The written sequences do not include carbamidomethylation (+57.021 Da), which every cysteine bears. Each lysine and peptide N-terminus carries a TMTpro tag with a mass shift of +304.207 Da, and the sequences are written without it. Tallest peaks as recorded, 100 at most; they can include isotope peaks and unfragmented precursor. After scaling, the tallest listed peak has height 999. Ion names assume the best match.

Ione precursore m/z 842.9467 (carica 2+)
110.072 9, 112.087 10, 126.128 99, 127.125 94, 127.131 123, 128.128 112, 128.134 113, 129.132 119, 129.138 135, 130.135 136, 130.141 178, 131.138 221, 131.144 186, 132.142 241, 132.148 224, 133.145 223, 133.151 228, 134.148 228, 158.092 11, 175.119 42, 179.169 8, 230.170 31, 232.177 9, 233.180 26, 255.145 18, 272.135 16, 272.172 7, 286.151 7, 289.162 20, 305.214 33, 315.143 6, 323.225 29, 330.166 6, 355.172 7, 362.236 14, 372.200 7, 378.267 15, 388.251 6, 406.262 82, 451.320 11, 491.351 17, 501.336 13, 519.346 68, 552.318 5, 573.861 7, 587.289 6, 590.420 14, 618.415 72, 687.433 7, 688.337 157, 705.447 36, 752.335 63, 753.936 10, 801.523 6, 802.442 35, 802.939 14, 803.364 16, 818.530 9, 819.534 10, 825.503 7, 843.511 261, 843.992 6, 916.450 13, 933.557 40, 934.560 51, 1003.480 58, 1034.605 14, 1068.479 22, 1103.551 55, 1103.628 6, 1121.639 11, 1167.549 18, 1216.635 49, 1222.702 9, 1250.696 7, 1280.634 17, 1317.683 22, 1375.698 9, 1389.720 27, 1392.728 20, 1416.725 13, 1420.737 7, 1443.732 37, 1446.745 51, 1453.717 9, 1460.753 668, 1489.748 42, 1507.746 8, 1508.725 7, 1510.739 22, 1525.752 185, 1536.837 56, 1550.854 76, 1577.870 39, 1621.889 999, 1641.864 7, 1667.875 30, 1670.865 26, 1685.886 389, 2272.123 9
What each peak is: y1 +R at 175.119; y2 +N at 289.162; y6 at 752.335; b1 +T at 406.262; b2 +I at 519.346; b3 +V at 618.415; b4 +S at 705.447; b5 +L at 818.530; b6 +D at 933.557; b7 +T at 1034.605; b8 +S at 1121.639; y1-17 at 158.092; y2-17 at 272.135; y3-64 at 372.200; y5-64 at 587.289; y6-64 at 688.337; y7-64 at 803.364; y8-64 at 916.450; y9-64 at 1003.480; b2-18 at 501.336; b4-18 at 687.433; b8-18 at 1103.628; a1 at 378.267; a2 at 491.351; a3 at 590.420; imm(R-17) at 112.087; intact tag at 305.214; tag reporter at 126.128; tag reporter at 127.125; tag reporter at 127.131; tag reporter at 128.128; tag reporter at 128.134; tag reporter at 129.132; tag reporter at 129.138; tag reporter at 130.135; tag reporter at 130.141; tag reporter at 131.138; tag reporter at 131.144; tag reporter at 132.142; tag reporter at 132.148; tag reporter at 133.145; tag reporter at 133.151; tag reporter at 134.148; b5 M+1 at 819.534
Assignment: TIVSLDTSQM[+15.9949]NR 90%
Modified residues: oxidation on M10 | Molecular formula: C63[13C]7H122N18[15N]2O25S | Theoretical neutral mass: 1683.8786 Da | Explained intensity: 50% | Bond coverage: 10 of 11 | Organism: Python bivittatus | Measured neutral mass: 1683.879 Da

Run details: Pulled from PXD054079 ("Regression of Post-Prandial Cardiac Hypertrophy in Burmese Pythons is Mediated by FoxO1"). The sample under study is from Python bivittatus. enzyme=trypsin. Instrument of acquisition: Q Exactive HF-X. Fragment peaks have been charge-reduced to 1+ wherever their charge could be determined.